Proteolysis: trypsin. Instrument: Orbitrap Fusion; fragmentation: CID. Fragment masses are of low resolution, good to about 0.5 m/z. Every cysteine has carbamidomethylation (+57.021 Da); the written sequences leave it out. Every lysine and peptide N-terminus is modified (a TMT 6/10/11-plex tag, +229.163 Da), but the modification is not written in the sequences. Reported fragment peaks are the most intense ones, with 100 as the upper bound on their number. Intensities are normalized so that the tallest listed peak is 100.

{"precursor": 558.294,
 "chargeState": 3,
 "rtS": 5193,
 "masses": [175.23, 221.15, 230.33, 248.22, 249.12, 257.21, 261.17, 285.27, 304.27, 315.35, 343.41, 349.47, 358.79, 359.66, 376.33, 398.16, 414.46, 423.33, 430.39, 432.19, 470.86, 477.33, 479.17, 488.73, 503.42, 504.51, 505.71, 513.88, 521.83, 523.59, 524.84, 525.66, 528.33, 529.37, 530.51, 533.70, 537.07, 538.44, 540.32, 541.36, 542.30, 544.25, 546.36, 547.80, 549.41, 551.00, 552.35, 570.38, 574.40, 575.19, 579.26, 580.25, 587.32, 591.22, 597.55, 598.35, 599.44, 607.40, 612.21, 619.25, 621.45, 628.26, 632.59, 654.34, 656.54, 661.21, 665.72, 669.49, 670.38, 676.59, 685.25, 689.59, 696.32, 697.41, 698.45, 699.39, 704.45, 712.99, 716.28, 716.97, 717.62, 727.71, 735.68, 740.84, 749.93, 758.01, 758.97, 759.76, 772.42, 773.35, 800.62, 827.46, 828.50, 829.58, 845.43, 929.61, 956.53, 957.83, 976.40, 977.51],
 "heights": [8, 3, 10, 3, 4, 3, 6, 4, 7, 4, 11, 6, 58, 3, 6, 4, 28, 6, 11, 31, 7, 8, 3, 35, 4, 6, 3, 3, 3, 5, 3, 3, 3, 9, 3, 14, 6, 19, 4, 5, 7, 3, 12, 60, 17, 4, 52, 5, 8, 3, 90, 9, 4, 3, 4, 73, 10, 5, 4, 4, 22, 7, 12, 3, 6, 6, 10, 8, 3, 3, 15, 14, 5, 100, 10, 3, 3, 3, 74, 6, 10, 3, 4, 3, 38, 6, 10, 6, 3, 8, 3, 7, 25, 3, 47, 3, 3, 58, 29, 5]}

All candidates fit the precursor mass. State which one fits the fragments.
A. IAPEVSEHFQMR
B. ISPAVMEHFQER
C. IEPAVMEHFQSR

B, sequence ISPAVMEHFQER. Ion matches (b and y): 7 for A, 22 for B and 6 for C.

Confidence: 99%
Annotation: 697.41 [b(5)], 579.26 [y(4)], 716.28 [y(5)], 598.35 [b(4)], 547.80 [b(8)++], 358.79 [y(5)++], 552.35 [precursor-H2O+++], 845.43 [y(6)], 749.93 [b(11)++], 488.73 [y(7)++], 432.19 [y(3)], 976.40 [y(7)], 828.50 [b(6)], 621.45 [b(9)++], 538.44 [y(8)++], 685.25 [b(10)++], 430.39 [b(2)], 665.72 [y(11)++], 599.44 [b(4) isotope], 698.45 [b(5) isotope], 529.37 [y(8)-H2O++], 580.25 [y(4) isotope], 175.23 [y(1)], 977.51 [y(7) isotope], 829.58 [b(6) isotope]